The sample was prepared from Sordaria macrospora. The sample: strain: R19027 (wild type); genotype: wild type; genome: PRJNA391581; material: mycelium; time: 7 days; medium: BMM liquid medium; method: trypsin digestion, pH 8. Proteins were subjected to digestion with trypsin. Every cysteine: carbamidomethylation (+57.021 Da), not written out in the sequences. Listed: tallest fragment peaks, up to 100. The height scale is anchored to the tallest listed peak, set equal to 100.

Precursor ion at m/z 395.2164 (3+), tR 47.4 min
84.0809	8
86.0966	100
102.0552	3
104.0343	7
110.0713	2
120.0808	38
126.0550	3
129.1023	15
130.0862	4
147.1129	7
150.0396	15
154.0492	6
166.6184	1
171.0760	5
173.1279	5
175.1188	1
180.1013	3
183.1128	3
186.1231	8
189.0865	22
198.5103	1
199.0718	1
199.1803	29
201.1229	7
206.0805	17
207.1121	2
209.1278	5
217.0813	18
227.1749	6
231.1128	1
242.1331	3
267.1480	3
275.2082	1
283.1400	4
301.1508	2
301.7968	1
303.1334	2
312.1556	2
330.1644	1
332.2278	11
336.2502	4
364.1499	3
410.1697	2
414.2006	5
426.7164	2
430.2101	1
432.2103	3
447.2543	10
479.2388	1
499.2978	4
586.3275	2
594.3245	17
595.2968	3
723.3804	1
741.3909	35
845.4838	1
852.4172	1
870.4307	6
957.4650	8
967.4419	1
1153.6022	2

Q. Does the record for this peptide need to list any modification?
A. No.

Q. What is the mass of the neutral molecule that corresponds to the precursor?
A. 1182.627 Da, i.e. (m/z − 1.00728) × 3.

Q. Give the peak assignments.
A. y1 +K at 147.1129 | y2 +K at 275.2082 | y3 +G at 332.2278 | y3++ at 166.6184 | y4 +D at 447.2543 | y5 +F at 594.3245 | y6 +F at 741.3909 | y7 +E at 870.4307 | y8 +S at 957.4650 | y8++ at 479.2388 | b2 +LL at 227.1749 | b7 at 852.4172 | y1-H2O at 129.1023 | y1-NH3 at 130.0862 | y6-H2O at 723.3804 | y7-H2O++ at 426.7164 | a2 at 199.1803 | int. LS-CO at 173.1279 | int. LS-H2O at 183.1128 | int. GK at 186.1231 | int. SE-CO at 189.0865 | int. SE-H2O at 199.0718 | int. LS at 201.1229 | int. SE at 217.0813 | int. DGK at 301.1508 | int. LSE-H2O at 312.1556 | int. LSE at 330.1644 | int. SEF at 364.1499 | int. FFD at 410.1697 | imm. K-NH3 at 84.0809 | imm. L/I at 86.0966 | imm. E at 102.0552 | imm. F at 120.0808

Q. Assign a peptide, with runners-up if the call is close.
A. LLSEFFDGKK [99%]

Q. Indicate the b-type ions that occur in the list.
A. b2 and b7.

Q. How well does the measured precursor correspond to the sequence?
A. Theory gives m/z 395.2168; the error is then -0.9 ppm.

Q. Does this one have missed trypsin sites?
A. 1, C-terminal to K9.